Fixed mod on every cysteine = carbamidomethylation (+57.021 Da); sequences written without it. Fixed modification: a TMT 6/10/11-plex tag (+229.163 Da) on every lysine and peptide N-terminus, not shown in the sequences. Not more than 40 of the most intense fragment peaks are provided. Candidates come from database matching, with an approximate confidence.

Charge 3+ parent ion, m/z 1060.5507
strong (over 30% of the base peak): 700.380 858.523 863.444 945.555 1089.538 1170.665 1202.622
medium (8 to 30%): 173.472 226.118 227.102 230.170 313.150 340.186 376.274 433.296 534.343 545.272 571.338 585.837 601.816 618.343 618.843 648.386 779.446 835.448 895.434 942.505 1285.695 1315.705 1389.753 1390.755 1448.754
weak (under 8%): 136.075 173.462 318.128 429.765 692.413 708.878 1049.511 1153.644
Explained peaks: 376.274 -> y1, 433.296 -> y2, 534.343 -> y3, 648.386 -> y4, 858.523 -> y6, 429.765 -> y6++, 945.555 -> y7, 1170.665 -> y9, 585.837 -> y9++, 1285.695 -> y10, 1448.754 -> y11, 571.338 -> b4, 700.380 -> b5, 863.444 -> b6, 1089.538 -> b8, 1202.622 -> b9, 1315.705 -> b10, 1153.644 -> y9-NH3, 835.448 -> a6, 226.118 -> internal PQ, 227.102 -> internal PE, 313.150 -> internal PQS, 318.128 -> internal TTD, 340.186 -> internal PEL, 136.075 -> immonium Y, 230.170 -> intact tag
Possible sequences:
#1 QGGVEYPELITTDVYDPQSPLNTGK, probability 99%
PTMs: only the fixed ones
Molecular formula: C136[13C]8H225N31[15N]2O47
Theoretical neutral mass: 3178.6440 Da
Error: -4.3 ppm
Intensity explained: 83%
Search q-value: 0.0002
Measured neutral mass: 3178.630 Da

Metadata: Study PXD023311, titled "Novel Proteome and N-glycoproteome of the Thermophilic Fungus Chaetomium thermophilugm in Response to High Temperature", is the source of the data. Source organism: Thermochaetoides thermophila. Experimental condition: strain: CGMCC 3.17990; material: mycelium; medium: CCM medium; time: 3 days growth; temperature: 30, 50 and 55 °C mixed in one TMT set; fraction: 14. Digestion of the proteins employed trypsin. Fragmentation was carried out by HCD, with Q Exactive Plus as the instrument.